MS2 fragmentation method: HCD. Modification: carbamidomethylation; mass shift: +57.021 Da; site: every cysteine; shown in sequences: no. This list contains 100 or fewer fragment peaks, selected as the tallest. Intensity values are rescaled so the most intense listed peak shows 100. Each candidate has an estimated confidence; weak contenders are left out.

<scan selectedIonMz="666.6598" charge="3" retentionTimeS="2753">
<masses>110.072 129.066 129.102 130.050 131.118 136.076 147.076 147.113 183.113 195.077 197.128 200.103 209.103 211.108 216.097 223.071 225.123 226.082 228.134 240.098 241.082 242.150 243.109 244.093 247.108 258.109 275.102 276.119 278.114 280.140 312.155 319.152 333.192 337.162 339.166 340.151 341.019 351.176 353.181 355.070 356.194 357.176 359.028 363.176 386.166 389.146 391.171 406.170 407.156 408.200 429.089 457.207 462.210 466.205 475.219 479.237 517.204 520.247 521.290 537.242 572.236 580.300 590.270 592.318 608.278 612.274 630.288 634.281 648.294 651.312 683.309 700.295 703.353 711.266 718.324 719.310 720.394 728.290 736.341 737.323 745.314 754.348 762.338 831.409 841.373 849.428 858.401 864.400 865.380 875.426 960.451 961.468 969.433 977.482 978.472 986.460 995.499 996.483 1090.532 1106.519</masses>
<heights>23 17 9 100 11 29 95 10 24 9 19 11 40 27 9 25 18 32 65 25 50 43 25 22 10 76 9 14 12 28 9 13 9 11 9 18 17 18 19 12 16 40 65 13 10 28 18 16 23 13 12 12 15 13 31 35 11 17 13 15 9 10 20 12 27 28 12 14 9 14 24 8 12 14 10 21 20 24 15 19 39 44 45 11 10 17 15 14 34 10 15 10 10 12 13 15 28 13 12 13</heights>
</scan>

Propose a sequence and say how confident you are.
LNEYNQLQLQAAHAQEQ
How sure: 99%

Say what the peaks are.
{"110.072": "imm H", "129.066": "y1-H2O", "130.050": "y1-NH3", "136.076": "imm Y", "147.076": "y1", "200.103": "internal QA", "209.103": "internal AH", "211.108": "b2-NH3", "216.097": "internal NE-CO", "226.082": "internal NE-H2O", "228.134": "b2", "242.150": "internal QL", "243.109": "internal NQ", "244.093": "internal NE", "258.109": "y2-H2O", "276.119": "y2", "278.114": "internal YN", "280.140": "internal AAH", "337.162": "internal HAQ", "339.166": "b3-H2O", "340.151": "b3-NH3", "351.176": "internal AAHA", "356.194": "internal NQL", "357.176": "b3", "386.166": "y3-H2O", "389.146": "internal NEY-H2O", "406.170": "internal YNQ", "407.156": "internal NEY", "408.200": "internal QAAH", "457.207": "y4-H2O", "466.205": "internal HAQE", "475.219": "y4", "612.274": "y5", "634.281": "b5", "683.309": "y6", "736.341": "y7-H2O", "737.323": "y7-NH3", "745.314": "b6-NH3", "754.348": "y7", "762.338": "b6", "858.401": "b7-NH3", "864.400": "y8-H2O", "865.380": "y8-NH3", "875.426": "b7", "977.482": "y9-H2O", "978.472": "y9-NH3", "986.460": "b8-NH3", "995.499": "y9", "1106.519": "y10-NH3"}

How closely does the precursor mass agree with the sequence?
-1.3 ppm, based on a calculated m/z of 666.6607.

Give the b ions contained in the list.
b2, b3, b5, b6 and b7.

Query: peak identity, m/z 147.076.
Ion: y1. m/z: 147.076. Corresponds to the last residue (Q), charge 1+.

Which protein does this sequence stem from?
Alpha-S1-casein (CSN1S1, P47710), residues 106 to 122.